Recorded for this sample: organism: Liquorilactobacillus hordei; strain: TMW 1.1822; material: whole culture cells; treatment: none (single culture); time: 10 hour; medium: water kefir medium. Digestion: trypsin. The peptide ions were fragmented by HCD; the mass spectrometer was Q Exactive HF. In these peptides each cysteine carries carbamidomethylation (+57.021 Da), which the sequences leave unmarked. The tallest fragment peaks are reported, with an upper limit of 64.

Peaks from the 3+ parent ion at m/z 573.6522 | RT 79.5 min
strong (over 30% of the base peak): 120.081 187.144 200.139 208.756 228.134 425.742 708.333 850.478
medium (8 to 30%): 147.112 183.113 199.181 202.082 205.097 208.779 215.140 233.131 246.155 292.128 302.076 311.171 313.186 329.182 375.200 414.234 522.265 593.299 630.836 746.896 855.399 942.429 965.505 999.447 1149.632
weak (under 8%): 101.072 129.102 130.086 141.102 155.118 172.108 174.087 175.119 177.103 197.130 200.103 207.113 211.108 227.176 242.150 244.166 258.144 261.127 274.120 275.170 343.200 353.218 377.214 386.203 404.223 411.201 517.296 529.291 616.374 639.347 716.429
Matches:
1. NLTIQAIDPHVIEQK (prob. 99%)
Elemental formula: C76H127N21O24
Species: Liquorilactobacillus hordei
Order taken from the database: N1-L2, A6-I7, I12-E13
Interpreted peaks: 147.112 is y1; 275.170 is y2; 517.296 is y4; 616.374 is y5; 377.214 is y6(2+); 850.478 is y7; 425.742 is y7(2+); 965.505 is y8; 1149.632 is y10; 639.347 is y11(2+); 228.134 is b2; 329.182 is b3; 129.102 is y1-18; 130.086 is y1-17; 258.144 is y2-17; 386.203 is y3-18; 630.836 is y11-17(2+); 211.108 is b2-17; 311.171 is b3-18; 200.139 is a2; 313.186 is internal IQA; 343.200 is internal TIQ; 414.234 is internal TIQA; 101.072 is imm. Q
Probably co-isolated: FGSFDAFEAR (2+, m/z 573.76): 175.119 is y1; 205.097 is b2; 246.155 is y2; 292.128 is b3; 375.200 is y3; 522.265 is y4; 708.333 is y6; 855.399 is y7; 942.429 is y8; 999.447 is y9